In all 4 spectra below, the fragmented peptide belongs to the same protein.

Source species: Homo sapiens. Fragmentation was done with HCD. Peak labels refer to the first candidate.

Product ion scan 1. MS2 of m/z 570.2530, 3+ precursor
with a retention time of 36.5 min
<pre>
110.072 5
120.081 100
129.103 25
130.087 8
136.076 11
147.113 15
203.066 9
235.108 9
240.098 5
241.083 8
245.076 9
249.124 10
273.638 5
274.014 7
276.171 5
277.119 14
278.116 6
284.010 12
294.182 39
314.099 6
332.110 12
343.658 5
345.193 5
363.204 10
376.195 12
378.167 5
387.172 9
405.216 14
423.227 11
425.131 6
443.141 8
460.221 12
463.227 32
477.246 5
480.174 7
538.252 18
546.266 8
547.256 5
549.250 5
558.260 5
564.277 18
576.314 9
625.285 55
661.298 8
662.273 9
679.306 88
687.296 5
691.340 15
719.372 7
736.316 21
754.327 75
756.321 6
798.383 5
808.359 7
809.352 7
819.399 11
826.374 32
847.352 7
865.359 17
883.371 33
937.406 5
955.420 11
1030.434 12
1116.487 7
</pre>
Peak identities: 147.113 -> y1+; 294.182 -> y2+; 423.227 -> y3+; 538.252 -> y4+; 625.285 -> y5+; 754.327 -> y6+; 883.371 -> y7+; 1030.434 -> y8+; 363.204 -> b3+; 477.246 -> b4+; 564.277 -> b5+; 679.306 -> b6+; 826.374 -> b7+; 955.420 -> b8+; 129.103 -> y1-H2O+; 130.087 -> y1-NH3+; 276.171 -> y2-H2O+; 405.216 -> y3-H2O+; 736.316 -> y6-H2O+; 865.359 -> y7-H2O+; 345.193 -> b3-H2O+; 460.221 -> b4-NH3+; 546.266 -> b5-H2O+; 547.256 -> b5-NH3+; 273.638 -> b5-H2O++; 661.298 -> b6-H2O+; 662.273 -> b6-NH3+; 808.359 -> b7-H2O+; 809.352 -> b7-NH3+; 937.406 -> b8-H2O+; 798.383 -> a7+; 203.066 -> SD internal; 235.108 -> AY internal; 245.076 -> DE internal; 249.124 -> FE-CO internal; 277.119 -> FE internal; 278.116 -> YN internal; 314.099 -> ESD-H2O internal; 332.110 -> ESD internal; 480.174 -> YNSD internal; 120.081 -> immonium F; 136.076 -> immonium Y
Top hit: KAYNSDFEESDEFK
Certainty: 99%

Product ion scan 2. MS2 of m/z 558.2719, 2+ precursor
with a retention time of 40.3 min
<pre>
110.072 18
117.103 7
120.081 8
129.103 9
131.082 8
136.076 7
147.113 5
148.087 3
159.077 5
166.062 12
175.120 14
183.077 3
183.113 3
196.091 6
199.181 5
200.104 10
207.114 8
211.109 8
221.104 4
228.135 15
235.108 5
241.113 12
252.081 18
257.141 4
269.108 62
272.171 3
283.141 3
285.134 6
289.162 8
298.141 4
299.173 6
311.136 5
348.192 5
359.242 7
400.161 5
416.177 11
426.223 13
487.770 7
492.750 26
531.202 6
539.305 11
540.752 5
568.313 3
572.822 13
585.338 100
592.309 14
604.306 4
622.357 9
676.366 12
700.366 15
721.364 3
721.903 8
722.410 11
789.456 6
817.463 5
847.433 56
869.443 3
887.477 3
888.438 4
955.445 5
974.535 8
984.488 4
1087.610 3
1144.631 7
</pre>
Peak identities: 175.120 -> y1+; 359.242 -> y3+; 585.338 -> y5+; 700.366 -> y6+; 847.433 -> y7+; 984.488 -> y8+; 492.750 -> y8++; 269.108 -> b2+; 416.177 -> b3+; 531.202 -> b4+; 568.313 -> y5-NH3+; 241.113 -> a2+; 257.141 -> HF-CO internal; 285.134 -> HF internal; 298.141 -> PEA internal; 400.161 -> HFD internal; 110.072 -> immonium H; 120.081 -> immonium F
Top hit: MHFDPEAIR
Certainty: 99%

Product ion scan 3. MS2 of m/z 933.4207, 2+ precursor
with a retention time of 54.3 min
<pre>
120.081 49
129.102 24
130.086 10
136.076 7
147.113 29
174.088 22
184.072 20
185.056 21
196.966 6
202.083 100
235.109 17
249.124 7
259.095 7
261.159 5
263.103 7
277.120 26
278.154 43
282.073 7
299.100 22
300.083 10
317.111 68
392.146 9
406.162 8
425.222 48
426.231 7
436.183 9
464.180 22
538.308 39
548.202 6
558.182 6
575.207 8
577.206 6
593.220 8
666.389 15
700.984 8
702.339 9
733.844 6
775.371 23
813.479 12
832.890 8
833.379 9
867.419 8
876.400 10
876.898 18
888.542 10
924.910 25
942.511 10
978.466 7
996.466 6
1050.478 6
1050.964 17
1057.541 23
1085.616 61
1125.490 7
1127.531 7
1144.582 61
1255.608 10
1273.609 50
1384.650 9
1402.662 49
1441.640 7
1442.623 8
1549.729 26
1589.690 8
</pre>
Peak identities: 147.113 -> y1+; 278.154 -> y2+; 425.222 -> y3+; 538.308 -> y4+; 813.479 -> y6+; 942.511 -> y7+; 1057.541 -> y8+; 1144.582 -> y9+; 1273.609 -> y10+; 1402.662 -> y11+; 1549.729 -> y12+; 775.371 -> y12++; 832.890 -> y13++; 876.400 -> y14++; 202.083 -> b2+; 317.111 -> b3+; 464.180 -> b4+; 593.220 -> b5+; 1441.640 -> b12+; 129.102 -> y1-H2O+; 130.086 -> y1-NH3+; 1127.531 -> y9-NH3+; 1255.608 -> y10-H2O+; 1384.650 -> y11-H2O+; 184.072 -> b2-H2O+; 185.056 -> b2-NH3+; 299.100 -> b3-H2O+; 300.083 -> b3-NH3+; 575.207 -> b5-H2O+; 174.088 -> a2+; 436.183 -> a4+; 924.910 -> precursor-NH3++; 235.109 -> DF-CO internal; 249.124 -> FE-CO internal; 259.095 -> EE internal; 261.159 -> LF internal; 263.103 -> DF internal; 277.120 -> FE internal; 392.146 -> DFE internal; 406.162 -> FEE internal; 120.081 -> immonium F; 876.898 -> y14++ isotope
Top hit: NSDFEESDEFKLFMK
Certainty: 99%

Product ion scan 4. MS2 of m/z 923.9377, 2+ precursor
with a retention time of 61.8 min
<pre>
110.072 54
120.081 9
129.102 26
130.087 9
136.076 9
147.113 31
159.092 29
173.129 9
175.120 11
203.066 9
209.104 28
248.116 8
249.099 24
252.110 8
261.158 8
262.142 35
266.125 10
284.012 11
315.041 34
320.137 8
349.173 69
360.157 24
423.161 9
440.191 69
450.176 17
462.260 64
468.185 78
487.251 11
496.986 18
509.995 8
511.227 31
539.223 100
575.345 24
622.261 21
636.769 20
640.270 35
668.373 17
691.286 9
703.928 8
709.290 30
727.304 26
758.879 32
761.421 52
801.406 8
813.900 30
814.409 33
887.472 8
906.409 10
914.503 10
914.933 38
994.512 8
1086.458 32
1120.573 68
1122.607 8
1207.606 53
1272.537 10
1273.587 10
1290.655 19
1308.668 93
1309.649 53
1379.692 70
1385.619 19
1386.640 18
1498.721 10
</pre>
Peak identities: 147.113 -> y1+; 262.142 -> y2+; 349.173 -> y3+; 462.260 -> y4+; 575.345 -> y5+; 761.421 -> y6+; 1120.573 -> y9+; 1207.606 -> y10+; 1308.668 -> y11+; 1379.692 -> y12+; 758.879 -> y13++; 203.066 -> b2+; 468.185 -> b4+; 539.223 -> b5+; 640.270 -> b6+; 727.304 -> b7+; 1086.458 -> b10+; 1272.537 -> b11+; 636.769 -> b11++; 1385.619 -> b12+; 1498.721 -> b13+; 129.102 -> y1-H2O+; 130.087 -> y1-NH3+; 1290.655 -> y11-H2O+; 813.900 -> y14-H2O++; 450.176 -> b4-H2O+; 622.261 -> b6-H2O+; 709.290 -> b7-H2O+; 440.191 -> a4+; 511.227 -> a5+; 914.933 -> precursor-H2O++; 209.104 -> HA internal; 266.125 -> QH internal; 360.157 -> PFD internal; 110.072 -> immonium H; 120.081 -> immonium F; 159.092 -> immonium W; 814.409 -> y14-H2O++ isotope
Top hit: SDQHATSPFDWLLSDK
Certainty: 99%

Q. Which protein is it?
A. BMP/retinoic acid-inducible neural-specific protein 3 (BRINP3, Q76B58).

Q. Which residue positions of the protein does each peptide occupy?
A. SDQHATSPFDWLLSDK (36-51), KAYNSDFEESDEFK (311-324), NSDFEESDEFKLFMK (314-328), MHFDPEAIR (673-681).

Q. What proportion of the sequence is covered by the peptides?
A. 43 of 766 residues (6%).